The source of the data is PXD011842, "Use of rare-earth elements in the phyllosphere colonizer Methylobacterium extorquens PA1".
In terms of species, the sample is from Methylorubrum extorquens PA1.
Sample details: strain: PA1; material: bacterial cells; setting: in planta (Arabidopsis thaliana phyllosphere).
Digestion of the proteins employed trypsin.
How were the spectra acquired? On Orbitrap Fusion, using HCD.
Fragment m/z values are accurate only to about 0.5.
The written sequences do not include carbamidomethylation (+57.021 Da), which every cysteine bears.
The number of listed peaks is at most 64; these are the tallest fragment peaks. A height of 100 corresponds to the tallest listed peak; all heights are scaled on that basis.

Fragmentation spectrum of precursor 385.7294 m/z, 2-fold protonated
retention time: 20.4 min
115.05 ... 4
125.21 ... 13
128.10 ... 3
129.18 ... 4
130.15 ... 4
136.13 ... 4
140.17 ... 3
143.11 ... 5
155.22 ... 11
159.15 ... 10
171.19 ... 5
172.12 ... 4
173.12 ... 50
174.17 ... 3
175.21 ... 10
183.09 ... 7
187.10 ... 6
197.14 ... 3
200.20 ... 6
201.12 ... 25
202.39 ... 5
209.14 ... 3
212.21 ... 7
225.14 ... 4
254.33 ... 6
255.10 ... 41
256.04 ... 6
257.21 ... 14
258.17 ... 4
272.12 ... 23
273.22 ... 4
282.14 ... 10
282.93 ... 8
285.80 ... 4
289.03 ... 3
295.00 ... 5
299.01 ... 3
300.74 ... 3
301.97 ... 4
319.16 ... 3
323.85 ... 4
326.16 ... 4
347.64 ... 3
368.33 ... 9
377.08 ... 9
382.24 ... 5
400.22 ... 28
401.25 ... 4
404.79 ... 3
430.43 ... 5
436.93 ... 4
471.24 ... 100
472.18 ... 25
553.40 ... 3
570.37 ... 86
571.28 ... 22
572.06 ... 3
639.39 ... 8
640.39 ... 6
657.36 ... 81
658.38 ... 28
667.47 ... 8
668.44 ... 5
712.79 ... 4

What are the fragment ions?
471.24: y4, 570.37: y5, 657.36: y6, 173.12: a2, 255.10: y2-NH3, 658.38: y6 isotope, 400.22: y3, 472.18: y4 isotope, 201.12: b2, 272.12: y2, 571.28: y5 isotope, 175.21: y1, 282.14: b3-H2O, 639.39: y6-H2O, 183.09: b2-H2O, 382.24: y3-H2O, 401.25: y3 isotope

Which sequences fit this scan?
LSVAQPR
Posterior probability: 99%

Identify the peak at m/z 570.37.
At m/z 570.37 the ion is y5, which denotes the last 5 residues (VAQPR), charge 1+.

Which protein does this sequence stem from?
Efflux pump membrane transporter (BK022_01270, A0A1S1PAG3), residues 113 to 119 (not unique: other genes encoding it, 1).

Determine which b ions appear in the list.
b2.

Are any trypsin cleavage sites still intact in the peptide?
None.